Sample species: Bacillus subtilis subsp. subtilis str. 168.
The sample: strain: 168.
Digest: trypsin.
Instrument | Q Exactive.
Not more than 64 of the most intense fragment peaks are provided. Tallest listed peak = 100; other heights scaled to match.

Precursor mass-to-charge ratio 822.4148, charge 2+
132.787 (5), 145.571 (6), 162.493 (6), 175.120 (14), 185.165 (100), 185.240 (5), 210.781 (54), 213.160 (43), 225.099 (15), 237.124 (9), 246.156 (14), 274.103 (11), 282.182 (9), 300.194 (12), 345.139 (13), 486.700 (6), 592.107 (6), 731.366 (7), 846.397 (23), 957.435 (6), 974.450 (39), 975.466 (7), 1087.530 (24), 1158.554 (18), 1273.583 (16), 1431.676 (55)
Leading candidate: VISADALQDQEEVAR (confident)
Precursor error: -0.7 ppm; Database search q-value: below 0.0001; From protein: Magnesium transporter MgtE (mgtE, O34442); Position in protein: 208-222; Organism: Bacillus subtilis; Observed mass: 1642.815 Da; Stretches of unproven order: V1-I2, Q10-V13
Fragment annotation: y1+ (175.120), y2+ (246.156), y6+ (731.366), y7+ (846.397), y8+ (974.450), y9+ (1087.530), y10+ (1158.554), y11+ (1273.583), y13+ (1431.676), b2+ (213.160), b3+ (300.194), y8-NH3+ (957.435), b3-H2O+ (282.182), a2+ (185.165), internal SAD (274.103), internal SADA (345.139)